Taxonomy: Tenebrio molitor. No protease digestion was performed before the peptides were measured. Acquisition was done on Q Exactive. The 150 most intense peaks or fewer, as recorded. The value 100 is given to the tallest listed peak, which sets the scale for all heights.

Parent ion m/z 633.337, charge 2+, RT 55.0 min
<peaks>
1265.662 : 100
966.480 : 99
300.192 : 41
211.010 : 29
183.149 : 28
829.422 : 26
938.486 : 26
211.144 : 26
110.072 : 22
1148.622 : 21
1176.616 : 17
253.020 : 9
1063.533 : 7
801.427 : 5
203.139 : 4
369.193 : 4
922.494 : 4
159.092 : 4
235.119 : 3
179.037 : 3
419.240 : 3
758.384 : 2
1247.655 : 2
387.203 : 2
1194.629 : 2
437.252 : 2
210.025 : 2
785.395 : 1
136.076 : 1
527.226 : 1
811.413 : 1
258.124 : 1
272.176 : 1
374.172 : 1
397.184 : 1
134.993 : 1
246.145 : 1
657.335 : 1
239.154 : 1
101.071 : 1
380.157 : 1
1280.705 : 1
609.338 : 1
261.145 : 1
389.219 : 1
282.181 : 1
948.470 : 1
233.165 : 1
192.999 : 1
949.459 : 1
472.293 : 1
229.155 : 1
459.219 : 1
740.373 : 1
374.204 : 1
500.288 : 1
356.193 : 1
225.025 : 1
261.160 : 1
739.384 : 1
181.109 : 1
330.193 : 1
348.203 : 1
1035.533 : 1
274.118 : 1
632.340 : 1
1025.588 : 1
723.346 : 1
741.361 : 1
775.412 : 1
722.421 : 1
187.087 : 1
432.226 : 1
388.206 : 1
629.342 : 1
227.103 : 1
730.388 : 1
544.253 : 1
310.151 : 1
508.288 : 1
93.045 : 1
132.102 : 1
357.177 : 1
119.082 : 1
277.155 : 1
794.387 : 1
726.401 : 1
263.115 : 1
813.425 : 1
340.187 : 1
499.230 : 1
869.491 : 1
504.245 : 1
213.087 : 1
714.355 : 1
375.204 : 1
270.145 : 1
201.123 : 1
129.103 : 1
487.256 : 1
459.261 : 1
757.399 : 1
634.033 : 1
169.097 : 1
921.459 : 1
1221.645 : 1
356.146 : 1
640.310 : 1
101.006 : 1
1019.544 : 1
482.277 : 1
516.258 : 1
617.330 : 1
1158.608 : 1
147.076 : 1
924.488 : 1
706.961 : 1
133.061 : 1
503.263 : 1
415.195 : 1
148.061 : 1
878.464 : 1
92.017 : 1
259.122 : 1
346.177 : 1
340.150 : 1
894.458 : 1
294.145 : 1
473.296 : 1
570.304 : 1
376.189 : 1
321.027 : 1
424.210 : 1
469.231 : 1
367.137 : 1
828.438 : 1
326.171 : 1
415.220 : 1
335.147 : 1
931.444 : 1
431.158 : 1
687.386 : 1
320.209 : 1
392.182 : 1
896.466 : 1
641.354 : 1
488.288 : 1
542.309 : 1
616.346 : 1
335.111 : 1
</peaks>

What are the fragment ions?
y2 203.14 | y3 300.19 | y4 437.25 | y5 508.29 | y6 609.34 | y7 722.42 | y8 869.49 | y9 1025.59 | b3 397.18 | b4 544.25 | b5 657.34 | b6 758.38 | b7 829.42 | b8 966.48 | b9 1063.53 | b10 1176.62 | y3-H2O 282.18 | y4-H2O 419.24 | b3-NH3 380.16 | b4-NH3 527.23 | b5-NH3 640.31 | b6-H2O 740.37 | b6-NH3 741.36 | b7-H2O 811.41 | b8-H2O 948.47 | b8-NH3 949.46 | b10-H2O 1158.61 | a2 213.09 | a3 369.19 | a4 516.26 | a5 629.34 | a6 730.39 | a7 801.43 | a8 938.49 | a9 1035.53 | a10 1148.62 | parent 1265.66 | PI-CO internal 183.15 | PI internal 211.14 | FL-CO internal 233.17 | HP internal 235.12 | FL internal 261.16 | TAH internal 310.15 | HPI internal 348.20 | imm Q 101.07 | imm H 110.07

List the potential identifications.
(-17.03)-QERFLTAHPIA
Assignment confidence: confident, 99%

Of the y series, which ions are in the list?
y2, y3, y4, y5, y6, y7, y8 and y9.

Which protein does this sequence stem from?
Uncharacterized protein (GEV33_014461, A0A8J6H5M8), residues 2346 to 2356; it is shared, with other genes numbering 1.

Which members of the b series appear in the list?
b3, b4, b5, b6, b7, b8, b9 and b10.